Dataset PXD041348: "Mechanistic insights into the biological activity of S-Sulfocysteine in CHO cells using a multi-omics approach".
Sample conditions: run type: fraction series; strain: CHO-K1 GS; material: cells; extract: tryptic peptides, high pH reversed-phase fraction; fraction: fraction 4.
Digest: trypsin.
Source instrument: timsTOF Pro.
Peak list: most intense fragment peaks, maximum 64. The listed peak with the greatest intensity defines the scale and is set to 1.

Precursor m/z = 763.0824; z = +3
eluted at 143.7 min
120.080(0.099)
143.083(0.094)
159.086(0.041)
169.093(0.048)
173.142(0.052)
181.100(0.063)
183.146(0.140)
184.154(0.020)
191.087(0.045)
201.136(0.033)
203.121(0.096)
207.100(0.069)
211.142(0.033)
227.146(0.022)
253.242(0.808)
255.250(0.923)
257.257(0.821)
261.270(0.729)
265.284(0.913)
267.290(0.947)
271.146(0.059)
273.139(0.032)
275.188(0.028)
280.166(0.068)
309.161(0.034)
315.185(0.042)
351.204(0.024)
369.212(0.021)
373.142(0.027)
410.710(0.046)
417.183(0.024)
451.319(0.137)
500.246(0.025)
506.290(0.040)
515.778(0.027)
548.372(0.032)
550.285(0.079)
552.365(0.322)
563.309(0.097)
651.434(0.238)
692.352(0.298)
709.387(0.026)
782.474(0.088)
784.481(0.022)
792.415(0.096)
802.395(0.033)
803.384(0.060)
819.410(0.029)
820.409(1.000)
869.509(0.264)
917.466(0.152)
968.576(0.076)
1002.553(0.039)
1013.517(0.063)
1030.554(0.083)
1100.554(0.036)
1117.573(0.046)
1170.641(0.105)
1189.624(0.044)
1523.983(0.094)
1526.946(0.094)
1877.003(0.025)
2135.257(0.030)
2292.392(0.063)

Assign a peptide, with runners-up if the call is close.
[+304.2071]-SNGEQPLSAMVSMVTK[+304.2071] - 0.99

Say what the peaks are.
820.409 -> b5 | 552.365 -> y2 | 692.352 -> b4 | 869.509 -> y5 | 651.434 -> y3 | 917.466 -> b6 | 451.319 -> y1 | 1170.641 -> y8 | 563.309 -> b3 | 792.415 -> a5 | 782.474 -> y4 | 1030.554 -> b7 | 968.576 -> y6 | 1013.517 -> b7-NH3 | 803.384 -> b5-NH3 | 1117.573 -> b8 | 506.290 -> b2 | 1002.553 -> a7 | 1100.554 -> b8-NH3 | 802.395 -> b5-H2O | 369.212 -> int(PLSA)